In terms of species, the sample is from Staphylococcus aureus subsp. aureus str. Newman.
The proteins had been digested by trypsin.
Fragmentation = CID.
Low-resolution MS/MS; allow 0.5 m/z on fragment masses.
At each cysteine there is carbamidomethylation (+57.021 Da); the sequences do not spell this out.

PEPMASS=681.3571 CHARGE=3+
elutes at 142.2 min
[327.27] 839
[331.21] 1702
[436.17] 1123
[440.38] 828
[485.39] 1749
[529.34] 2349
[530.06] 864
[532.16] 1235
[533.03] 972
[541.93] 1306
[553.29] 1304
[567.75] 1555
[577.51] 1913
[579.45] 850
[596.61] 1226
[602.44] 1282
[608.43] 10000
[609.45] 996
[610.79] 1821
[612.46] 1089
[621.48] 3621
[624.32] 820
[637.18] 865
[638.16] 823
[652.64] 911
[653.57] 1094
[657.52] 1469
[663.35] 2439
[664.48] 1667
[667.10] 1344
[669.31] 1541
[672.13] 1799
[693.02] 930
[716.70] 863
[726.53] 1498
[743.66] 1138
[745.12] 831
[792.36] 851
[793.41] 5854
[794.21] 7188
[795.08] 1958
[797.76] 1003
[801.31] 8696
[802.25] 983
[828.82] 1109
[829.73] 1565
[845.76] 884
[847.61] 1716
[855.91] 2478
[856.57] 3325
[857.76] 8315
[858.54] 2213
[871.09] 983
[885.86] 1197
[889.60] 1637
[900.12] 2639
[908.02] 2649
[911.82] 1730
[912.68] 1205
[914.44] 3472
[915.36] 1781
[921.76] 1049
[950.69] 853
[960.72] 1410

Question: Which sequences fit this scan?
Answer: DTKDEVLPALAYFTFSPK
Posterior probability: 99%

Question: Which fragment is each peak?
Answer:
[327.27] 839 [?]
[331.21] 1702 [y3]
[436.17] 1123 [?]
[440.38] 828 [?]
[485.39] 1749 [b9^2]
[529.34] 2349 [?]
[530.06] 864 [?]
[532.16] 1235 [?]
[533.03] 972 [?]
[541.93] 1306 [b10^2]
[553.29] 1304 [?]
[567.75] 1555 [?]
[577.51] 1913 [b11^2]
[579.45] 850 [y5]
[596.61] 1226 [?]
[602.44] 1282 [?]
[608.43] 10000 [?]
[609.45] 996 [?]
[610.79] 1821 [?]
[612.46] 1089 [?]
[621.48] 3621 [y11^2]
[624.32] 820 [?]
[637.18] 865 [?]
[638.16] 823 [?]
[652.64] 911 [?]
[653.57] 1094 [?]
[657.52] 1469 [?]
[663.35] 2439 [?]
[664.48] 1667 [?]
[667.10] 1344 [?]
[669.31] 1541 [?]
[672.13] 1799 [?]
[693.02] 930 [?]
[716.70] 863 [?]
[726.53] 1498 [y6]
[743.66] 1138 [?]
[745.12] 831 [?]
[792.36] 851 [?]
[793.41] 5854 [?]
[794.21] 7188 [?]
[795.08] 1958 [?]
[797.76] 1003 [?]
[801.31] 8696 [b7]
[802.25] 983 [b7 iso1]
[828.82] 1109 [?]
[829.73] 1565 [?]
[845.76] 884 [?]
[847.61] 1716 [?]
[855.91] 2478 [?]
[856.57] 3325 [b15^2]
[857.76] 8315 [?]
[858.54] 2213 [?]
[871.09] 983 [?]
[885.86] 1197 [?]
[889.60] 1637 [y7]
[900.12] 2639 [b16^2]
[908.02] 2649 [?]
[911.82] 1730 [?]
[912.68] 1205 [?]
[914.44] 3472 [?]
[915.36] 1781 [?]
[921.76] 1049 [?]
[950.69] 853 [?]
[960.72] 1410 [?]